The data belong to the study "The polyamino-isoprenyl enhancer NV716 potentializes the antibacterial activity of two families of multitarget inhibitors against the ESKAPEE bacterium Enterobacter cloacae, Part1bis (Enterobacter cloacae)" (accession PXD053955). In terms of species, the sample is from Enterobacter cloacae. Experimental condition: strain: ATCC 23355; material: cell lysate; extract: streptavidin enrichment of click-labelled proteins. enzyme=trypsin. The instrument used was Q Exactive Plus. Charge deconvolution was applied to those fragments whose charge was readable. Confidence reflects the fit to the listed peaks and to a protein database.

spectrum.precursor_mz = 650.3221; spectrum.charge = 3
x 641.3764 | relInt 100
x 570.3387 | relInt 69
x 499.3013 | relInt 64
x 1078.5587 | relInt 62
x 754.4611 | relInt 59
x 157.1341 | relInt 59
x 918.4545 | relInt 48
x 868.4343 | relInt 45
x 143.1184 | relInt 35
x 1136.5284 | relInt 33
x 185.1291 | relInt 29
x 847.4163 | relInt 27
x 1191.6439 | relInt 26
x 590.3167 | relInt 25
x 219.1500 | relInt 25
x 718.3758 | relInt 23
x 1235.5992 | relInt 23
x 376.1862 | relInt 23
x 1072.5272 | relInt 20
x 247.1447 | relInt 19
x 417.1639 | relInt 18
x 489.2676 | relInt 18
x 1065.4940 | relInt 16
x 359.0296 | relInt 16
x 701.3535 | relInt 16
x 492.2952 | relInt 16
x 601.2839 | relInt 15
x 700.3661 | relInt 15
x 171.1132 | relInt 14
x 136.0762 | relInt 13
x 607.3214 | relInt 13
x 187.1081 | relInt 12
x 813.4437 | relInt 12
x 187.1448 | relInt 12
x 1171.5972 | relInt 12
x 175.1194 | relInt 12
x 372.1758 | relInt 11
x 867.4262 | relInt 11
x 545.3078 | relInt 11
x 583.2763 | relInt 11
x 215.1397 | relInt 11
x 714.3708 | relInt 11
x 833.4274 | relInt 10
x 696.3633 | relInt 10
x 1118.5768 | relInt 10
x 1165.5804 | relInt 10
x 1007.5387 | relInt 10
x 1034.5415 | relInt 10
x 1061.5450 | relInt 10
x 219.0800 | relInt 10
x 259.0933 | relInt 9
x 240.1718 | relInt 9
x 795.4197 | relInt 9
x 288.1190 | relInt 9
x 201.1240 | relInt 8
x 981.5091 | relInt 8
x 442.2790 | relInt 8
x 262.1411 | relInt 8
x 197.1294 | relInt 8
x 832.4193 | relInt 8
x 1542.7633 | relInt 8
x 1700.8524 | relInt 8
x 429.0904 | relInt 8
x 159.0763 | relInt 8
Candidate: ALSAEEIVAM(ox)AEQTLNDK [confident]
Modified residues: oxidation on M10
Elemental formula: C81H137N21O32S
Calculated mass: 1947.9459 Da
Error: -0.7 ppm
Matched intensity: 39%
Backbone bonds with an ion: 12 of 17
Observed mass: 1947.944 Da
Fragment ions: 157.13 [a2] | 185.13 [b2] | 262.14 [y2] | 288.12 [internal-SAE] | 372.18 [internal-EEI] | 376.19 [y3] | 417.16 [internal-SAEE] | 489.27 [y4] | 583.28 [b6-H2O] | 590.32 [y5] | 601.28 [b6] | 696.36 [b7-H2O] | 700.37 [y6-H2O] | 701.35 [y6-NH3] | 714.37 [b7] | 718.38 [y6] | 795.42 [b8-H2O] | 813.44 [b8] | 847.42 [y7] | 918.45 [y8] | 1065.49 [y9] | 1072.53 [y10-CH4SO] | 1136.53 [y10] | 1171.60 [y11-CH4SO] | 1235.60 [y11] | 1542.76 [y14-CH4SO]